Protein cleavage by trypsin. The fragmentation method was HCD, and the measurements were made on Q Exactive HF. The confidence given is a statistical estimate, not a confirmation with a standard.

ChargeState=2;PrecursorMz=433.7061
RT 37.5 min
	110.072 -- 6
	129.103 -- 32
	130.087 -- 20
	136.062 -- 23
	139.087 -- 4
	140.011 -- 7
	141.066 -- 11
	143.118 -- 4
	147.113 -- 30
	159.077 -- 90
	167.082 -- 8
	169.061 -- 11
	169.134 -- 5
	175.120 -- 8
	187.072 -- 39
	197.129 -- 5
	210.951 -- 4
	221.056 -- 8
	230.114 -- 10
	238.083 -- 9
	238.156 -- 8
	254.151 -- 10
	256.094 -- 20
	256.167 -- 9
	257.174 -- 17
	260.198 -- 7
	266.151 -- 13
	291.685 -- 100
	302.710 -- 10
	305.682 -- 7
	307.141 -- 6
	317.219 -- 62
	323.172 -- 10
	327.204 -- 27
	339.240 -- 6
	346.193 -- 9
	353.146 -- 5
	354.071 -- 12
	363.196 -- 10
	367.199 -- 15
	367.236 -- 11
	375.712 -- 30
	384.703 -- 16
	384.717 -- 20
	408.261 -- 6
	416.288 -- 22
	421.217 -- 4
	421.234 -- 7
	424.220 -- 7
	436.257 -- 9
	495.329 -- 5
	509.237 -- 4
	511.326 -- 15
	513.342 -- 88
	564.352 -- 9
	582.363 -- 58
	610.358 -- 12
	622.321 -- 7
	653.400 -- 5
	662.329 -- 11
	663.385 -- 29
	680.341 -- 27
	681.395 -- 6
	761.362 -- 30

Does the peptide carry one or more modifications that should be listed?
Modified: yes (phosphorylation on S3).

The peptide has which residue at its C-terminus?
Lysine [K].

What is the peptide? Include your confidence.
DAS[Phospho]PVGIK
Probability correct: 0.99

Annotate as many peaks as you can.
y6-H3PO4++ 291.685
a2 159.077
y5 513.342
y3 317.219
y6-H3PO4 582.363
b2 187.072
y1-H2O 129.103
y1 147.113
y6 680.341
y7-H3PO4++ 327.204
y4 416.288
prec-H3PO4++ 384.717
y1-NH3 130.087
b3-H3PO4 256.094
y5++ 257.174
b3 354.071
y6-H2O 662.329
internal-PVGI 367.236
b2-H2O 169.061
internal-PVG 254.151
y2 260.198
b7-H3PO4 622.321
y7-H3PO4 653.400
internal-PV 197.129
internal-PV-CO 169.134
b4-H3PO4 353.146
b6-H3PO4 509.237

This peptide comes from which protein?
Voltage-dependent calcium channel gamma-2 subunit (CACNG2, Q9Y698), residues 251 to 258.

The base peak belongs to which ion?
The signal at m/z 291.685 is annotated y6-H3PO4++: the last 6 residues (SPVGIK), charge 2+ after loss of phosphoric acid.

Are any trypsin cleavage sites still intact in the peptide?
There are none.